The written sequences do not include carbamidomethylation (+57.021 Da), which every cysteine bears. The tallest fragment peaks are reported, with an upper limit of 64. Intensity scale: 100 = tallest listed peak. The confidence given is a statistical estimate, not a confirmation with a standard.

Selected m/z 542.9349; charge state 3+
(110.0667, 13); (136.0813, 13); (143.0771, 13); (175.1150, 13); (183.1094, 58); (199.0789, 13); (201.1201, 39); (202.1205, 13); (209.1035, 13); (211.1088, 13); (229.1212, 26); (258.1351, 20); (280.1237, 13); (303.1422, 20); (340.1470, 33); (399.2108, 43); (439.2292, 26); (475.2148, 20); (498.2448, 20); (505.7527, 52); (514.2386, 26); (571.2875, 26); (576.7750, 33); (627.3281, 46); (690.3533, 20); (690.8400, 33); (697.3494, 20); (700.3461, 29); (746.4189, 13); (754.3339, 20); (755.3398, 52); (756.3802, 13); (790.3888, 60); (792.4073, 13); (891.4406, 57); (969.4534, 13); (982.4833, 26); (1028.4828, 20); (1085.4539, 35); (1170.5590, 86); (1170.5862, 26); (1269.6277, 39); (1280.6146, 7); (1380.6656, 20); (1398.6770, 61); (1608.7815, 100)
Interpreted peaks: 399.2108 y3 +SHR, 514.2386 y4 +D, 627.3281 y5 +L, 790.3888 y6 +Y, 891.4406 y7 +T, 1028.4828 y8 +H, 1170.5590 y10 +AA, 1269.6277 y11 +V, 1398.6770 y12 +E, 229.1212 b2 +EV, 505.7527 y8-18^2+, 576.7750 y10-18^2+, 1380.6656 y12-18, 690.8400 y12-18^2+, 211.1088 b2-18, 340.1470 b3-18, 201.1201 a2, 209.1035 int. AH
Sequence: EVEVAAHTYLDSHR
Probability correct: 99%
Alternatives: -
PTMs: none
Cleavages seen: 9 of 13
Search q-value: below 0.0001
Protein match: Cilia and flagella associated protein 161 (CFAP161, A0A8D0NDY1)
Stretches of unproven order: E1-V2, S12-R14

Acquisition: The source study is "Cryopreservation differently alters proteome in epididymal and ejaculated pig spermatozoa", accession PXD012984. The sample comes from Sus scrofa domesticus. Recorded for this sample: material: spermatozoa. Digested with trypsin. The instrument used was TripleTOF 5600.